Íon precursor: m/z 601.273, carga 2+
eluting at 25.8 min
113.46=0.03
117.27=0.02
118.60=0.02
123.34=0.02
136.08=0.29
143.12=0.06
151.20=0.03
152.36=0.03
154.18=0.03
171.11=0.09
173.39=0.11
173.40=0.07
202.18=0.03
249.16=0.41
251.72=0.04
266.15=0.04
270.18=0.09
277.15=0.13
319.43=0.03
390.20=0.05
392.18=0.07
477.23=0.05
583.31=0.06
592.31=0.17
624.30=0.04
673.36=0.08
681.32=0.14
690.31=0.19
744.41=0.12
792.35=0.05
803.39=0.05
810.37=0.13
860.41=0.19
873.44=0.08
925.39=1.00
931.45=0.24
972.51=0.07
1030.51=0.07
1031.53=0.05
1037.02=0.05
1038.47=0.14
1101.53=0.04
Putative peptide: YLN(deam)EGFSGGEK
Assignment confidence: very strong, 99%
Modifications: deamidation on N3
Backbone bonds with an ion: 7 of 10
From protein: Vegetative protein 296 (sufC1, A0A0D8FYZ6)
Neutral mass: 1200.531 Da
What each peak is:
390.20 → y4
477.23 → y5
624.30 → y6
681.32 → y7
810.37 → y8
925.39 → y9
1038.47 → y10
277.15 → b2
392.18 → b3
792.35 → y8-H2O
249.16 → a2
136.08 → immonium Y

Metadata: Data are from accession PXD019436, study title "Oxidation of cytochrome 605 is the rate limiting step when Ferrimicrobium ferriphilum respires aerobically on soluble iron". Derived from Ferrimicrobium acidiphilum DSM 19497. Sample details: run type: fraction series; strain: DSM 19497; material: cells; fraction: basic reverse phase fraction 04. The protease here was trypsin. Which instrument and fragmentation? Orbitrap Fusion and HCD.